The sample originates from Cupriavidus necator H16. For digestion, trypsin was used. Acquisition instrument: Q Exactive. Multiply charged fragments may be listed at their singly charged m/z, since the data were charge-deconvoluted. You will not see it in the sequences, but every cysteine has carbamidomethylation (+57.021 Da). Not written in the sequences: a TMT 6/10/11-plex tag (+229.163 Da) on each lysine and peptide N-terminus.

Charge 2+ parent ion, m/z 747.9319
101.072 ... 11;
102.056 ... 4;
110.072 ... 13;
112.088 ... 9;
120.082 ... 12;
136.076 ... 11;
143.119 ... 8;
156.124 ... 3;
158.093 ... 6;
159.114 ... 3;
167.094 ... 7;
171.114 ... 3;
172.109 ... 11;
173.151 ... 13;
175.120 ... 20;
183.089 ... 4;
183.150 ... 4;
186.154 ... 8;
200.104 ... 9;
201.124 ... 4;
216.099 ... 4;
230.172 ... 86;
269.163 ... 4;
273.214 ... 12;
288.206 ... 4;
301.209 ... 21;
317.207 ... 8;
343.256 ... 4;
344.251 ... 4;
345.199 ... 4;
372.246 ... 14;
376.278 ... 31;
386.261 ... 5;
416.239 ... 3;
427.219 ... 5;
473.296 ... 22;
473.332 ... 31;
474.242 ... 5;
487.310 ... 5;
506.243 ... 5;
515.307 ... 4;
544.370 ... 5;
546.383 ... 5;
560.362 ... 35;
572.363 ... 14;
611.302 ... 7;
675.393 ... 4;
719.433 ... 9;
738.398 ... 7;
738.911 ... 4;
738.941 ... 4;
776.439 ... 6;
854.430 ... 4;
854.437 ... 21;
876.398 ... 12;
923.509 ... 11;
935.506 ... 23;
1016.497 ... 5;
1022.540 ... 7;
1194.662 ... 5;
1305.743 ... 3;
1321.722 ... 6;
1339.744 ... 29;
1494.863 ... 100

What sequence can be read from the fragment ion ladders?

The precursor at m/z 747.9319, charge 2+, has a neutral mass of 1493.849 Da.

y series (read from the C-terminus; start 19.018, water plus a proton):
y1 376.278: +357.260 = K(+229.16)
y2 473.332: +97.054 = P
y3 560.362: +87.030 = S
y4 675.393: +115.031 = D
y5 776.439: +101.046 = T
y6 923.509: +147.070 = F
y(n) 1194.662: +271.153 = a gap of unknown composition
Interval from the last y ion to the full peptide (MH+): 300.19 = A with the terminal +229.16

With a proton (1.007) as the starting point, the b ladder from the N-terminus reads:
b1 301.209: +300.202 = A with the terminal +229.16
b2 372.246: +71.037 = A
b3 473.296: +101.050 = T
b4 572.363: +99.067 = V
b5 719.433: +147.070 = F
b7 935.506: +216.073 = maybe D + T, or E + S; order not shown
b8 1022.540: +87.034 = S
Between the last b ion and the whole peptide (MH+ - H2O): 454.31 = maybe K(+229.16) + P; order not shown

AATVFTDSPK is the matched peptide, and its calculated mass is 1493.850 Da.

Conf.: confident
Peak assignments: 120.082 [Imm-F], 230.172 [tag ion], 273.214 [a1], 301.209 [b1], 344.251 [a2], 372.246 [b2], 376.278 [y1], 473.296 [b3], 473.332 [y2], 544.370 [a4], 560.362 [y3], 572.363 [b4], 675.393 [y4], 719.433 [b5], 776.439 [y5], 923.509 [y6], 935.506 [b7], 1022.540 [b8], 1194.662 [y9], 1494.863 [precursor]